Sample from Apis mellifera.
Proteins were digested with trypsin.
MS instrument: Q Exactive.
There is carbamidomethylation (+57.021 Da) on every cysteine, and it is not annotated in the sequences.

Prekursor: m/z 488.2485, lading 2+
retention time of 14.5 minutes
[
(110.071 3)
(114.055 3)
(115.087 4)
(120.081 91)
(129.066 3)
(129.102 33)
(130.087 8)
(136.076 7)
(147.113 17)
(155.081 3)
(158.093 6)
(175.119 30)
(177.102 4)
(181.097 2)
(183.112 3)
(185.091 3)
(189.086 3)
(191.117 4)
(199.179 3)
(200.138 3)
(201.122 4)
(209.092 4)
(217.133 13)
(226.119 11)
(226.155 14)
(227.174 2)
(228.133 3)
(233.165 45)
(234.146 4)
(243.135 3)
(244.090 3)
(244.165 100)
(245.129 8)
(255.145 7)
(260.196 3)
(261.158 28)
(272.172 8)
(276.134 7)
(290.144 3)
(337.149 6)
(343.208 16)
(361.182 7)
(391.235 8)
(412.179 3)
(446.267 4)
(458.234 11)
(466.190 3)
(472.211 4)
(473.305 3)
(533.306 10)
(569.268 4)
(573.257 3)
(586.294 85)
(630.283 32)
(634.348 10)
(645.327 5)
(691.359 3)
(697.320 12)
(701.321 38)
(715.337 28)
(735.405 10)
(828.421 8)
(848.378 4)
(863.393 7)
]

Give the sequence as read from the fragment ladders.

The precursor appears at m/z 488.2485 with charge 2+; its neutral mass is 974.482 Da.

For the y series, read from the C-terminus and start from water plus a proton (19.018):
y1 175.119: +156.101 = R
y2 290.144: +115.025 = D
y3 361.182: +71.038 = A
y5 586.294: +225.112 = a gap consistent with P + Q
y6 715.337: +129.043 = E
y7 828.421: +113.084 = L/I
Final y -> MH+: 147.07 = F

Partial sequence: FLE[225.112 Da]ADR. Read L as L or I.

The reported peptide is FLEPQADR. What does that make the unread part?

PQ accounts for the 225.112 gap (calc. 225.111).
Its calculated mass is 974.482 Da, and the precursor gives 974.482.

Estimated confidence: secure, 98%
Peak identities: 120.08 [immonium F], 158.09 [y1-NH3], 175.12 [y1], 226.12 [int. PQ], 233.17 [a2], 243.14 [int. LE], 261.16 [b2], 290.14 [y2], 361.18 [y3], 472.21 [y4-NH3], 569.27 [y5-NH3], 586.29 [y5], 697.32 [y6-H2O], 715.34 [y6], 828.42 [y7]